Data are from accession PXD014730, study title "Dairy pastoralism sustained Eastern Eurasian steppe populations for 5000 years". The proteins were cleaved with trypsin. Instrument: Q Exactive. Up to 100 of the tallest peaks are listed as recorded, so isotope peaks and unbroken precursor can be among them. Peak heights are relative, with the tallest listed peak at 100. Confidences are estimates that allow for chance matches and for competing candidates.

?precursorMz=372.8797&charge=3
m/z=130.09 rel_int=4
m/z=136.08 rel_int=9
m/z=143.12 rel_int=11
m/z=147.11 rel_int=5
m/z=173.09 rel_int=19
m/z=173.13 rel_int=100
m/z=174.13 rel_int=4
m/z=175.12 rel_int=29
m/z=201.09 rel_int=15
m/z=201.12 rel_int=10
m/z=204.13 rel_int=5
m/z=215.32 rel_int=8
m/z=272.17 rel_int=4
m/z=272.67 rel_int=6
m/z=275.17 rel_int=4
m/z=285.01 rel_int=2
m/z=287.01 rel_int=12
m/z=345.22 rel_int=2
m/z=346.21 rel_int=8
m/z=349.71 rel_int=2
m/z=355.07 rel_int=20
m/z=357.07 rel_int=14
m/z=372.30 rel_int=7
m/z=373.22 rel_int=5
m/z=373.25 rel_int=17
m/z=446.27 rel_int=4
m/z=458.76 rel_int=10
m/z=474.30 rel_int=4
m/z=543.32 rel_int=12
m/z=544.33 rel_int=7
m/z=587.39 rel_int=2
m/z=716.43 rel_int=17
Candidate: TVAEELKAAGK
Posterior probability: 99%
Other contenders: none close
Backbone bonds with an ion: 8 of 10; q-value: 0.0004; Observed mass: 1115.617 Da
Fragment assignments: [(173.13, "a2"), (173.09, "internal AE-CO"), (716.43, "y7"), (201.09, "internal AE"), (458.76, "y9²⁺"), (201.12, "b2"), (346.21, "y4"), (147.11, "y1"), (204.13, "y2"), (474.30, "y5"), (275.17, "y3"), (130.09, "y1-NH3"), (174.13, "a2 13C"), (587.39, "y6"), (349.71, "y7-H2O²⁺")]